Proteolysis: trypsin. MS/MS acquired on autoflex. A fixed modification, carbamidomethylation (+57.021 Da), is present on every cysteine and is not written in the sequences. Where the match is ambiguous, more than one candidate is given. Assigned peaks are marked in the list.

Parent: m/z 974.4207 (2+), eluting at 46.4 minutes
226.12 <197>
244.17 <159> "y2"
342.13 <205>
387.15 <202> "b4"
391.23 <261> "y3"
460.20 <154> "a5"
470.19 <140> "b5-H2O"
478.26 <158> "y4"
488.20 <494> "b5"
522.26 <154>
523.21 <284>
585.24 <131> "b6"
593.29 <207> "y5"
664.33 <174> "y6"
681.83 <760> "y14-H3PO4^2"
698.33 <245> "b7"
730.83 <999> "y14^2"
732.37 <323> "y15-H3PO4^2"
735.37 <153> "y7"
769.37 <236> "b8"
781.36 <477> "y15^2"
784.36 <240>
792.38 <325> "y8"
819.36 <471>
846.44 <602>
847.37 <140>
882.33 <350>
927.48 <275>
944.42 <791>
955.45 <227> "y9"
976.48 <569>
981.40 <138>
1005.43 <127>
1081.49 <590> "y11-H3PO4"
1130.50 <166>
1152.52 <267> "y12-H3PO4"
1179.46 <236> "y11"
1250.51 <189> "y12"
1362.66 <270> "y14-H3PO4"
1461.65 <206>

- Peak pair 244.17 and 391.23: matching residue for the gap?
  Difference 147.06, in line with phenylalanine (F) (residue mass 147.07).

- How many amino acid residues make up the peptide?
  19 amino acid residues.

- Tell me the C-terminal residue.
  It is lysine (K).

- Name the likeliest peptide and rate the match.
  GAEETPLAGS[Phospho]YGAADSFPK
Probability correct: 99%